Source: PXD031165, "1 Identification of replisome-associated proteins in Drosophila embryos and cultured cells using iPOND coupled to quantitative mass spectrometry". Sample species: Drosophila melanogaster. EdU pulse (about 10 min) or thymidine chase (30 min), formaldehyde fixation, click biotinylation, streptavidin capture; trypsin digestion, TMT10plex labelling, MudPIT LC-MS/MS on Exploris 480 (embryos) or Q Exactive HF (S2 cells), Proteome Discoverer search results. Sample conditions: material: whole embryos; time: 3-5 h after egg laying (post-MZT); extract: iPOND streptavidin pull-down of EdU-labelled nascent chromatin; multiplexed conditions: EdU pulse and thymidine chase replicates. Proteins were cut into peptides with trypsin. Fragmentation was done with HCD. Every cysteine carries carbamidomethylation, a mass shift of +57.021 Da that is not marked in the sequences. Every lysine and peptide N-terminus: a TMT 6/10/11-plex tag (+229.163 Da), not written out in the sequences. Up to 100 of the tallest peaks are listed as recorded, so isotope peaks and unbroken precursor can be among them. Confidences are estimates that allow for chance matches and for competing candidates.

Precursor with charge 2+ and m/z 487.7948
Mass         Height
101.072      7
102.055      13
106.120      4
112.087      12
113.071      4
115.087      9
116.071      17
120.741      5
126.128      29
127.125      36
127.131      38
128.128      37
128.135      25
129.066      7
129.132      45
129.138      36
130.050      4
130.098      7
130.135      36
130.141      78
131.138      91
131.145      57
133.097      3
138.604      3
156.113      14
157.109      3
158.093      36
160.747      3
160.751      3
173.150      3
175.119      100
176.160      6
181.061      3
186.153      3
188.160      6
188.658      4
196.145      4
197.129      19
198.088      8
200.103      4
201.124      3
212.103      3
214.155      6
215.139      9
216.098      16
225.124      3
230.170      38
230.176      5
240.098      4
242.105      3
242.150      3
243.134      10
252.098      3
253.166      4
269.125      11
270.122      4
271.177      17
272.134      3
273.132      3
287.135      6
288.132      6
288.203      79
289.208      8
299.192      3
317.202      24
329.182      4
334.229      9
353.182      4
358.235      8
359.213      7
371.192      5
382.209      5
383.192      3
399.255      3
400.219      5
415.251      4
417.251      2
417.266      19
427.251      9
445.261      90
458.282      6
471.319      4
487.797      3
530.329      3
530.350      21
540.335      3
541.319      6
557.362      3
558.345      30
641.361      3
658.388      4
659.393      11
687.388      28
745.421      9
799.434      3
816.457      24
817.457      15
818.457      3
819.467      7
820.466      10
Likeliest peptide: SGALELR
Assignment confidence: 90%
Modifications: only the fixed ones
Chemical formula: C39[13C]4H76N11[15N]O13
Calculated mass: 973.5759 Da
Matched intensity: 76%
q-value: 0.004
Protein match: Unextended protein (uex, A0A0B7P9G0)
Protein positions: 366-372
Species: Drosophila melanogaster
Order not fixed by the main ion series: G2-A3
Matched peaks: 101.072 -> int GA-CO, 102.055 -> Imm-E, 112.087 -> Imm-R-NH3, 126.128 -> reporter ion, 127.125 -> reporter ion, 127.131 -> reporter ion, 128.128 -> reporter ion, 128.135 -> reporter ion, 129.066 -> int GA, 129.132 -> reporter ion, 129.138 -> reporter ion, 130.135 -> reporter ion, 130.141 -> reporter ion, 131.138 -> reporter ion, 131.145 -> reporter ion, 157.109 -> y1-H2O, 158.093 -> y1-NH3, 175.119 -> y1, 215.139 -> int LE-CO, 225.124 -> int LE-H2O, 230.170 -> whole tag, 242.150 -> int GAL, 243.134 -> int LE, 271.177 -> y2-NH3, 288.203 -> y2, 289.208 -> y2 13C, 317.202 -> b1, 371.192 -> int GALE, 400.219 -> y3-NH3, 417.266 -> a3, 427.251 -> b3-H2O, 445.261 -> b3, 487.797 -> precursor++, 530.329 -> y4, 530.350 -> a4, 540.335 -> b4-H2O, 558.345 -> b4, 641.361 -> y6-NH3, 658.388 -> y6, 659.393 -> a5, 687.388 -> b5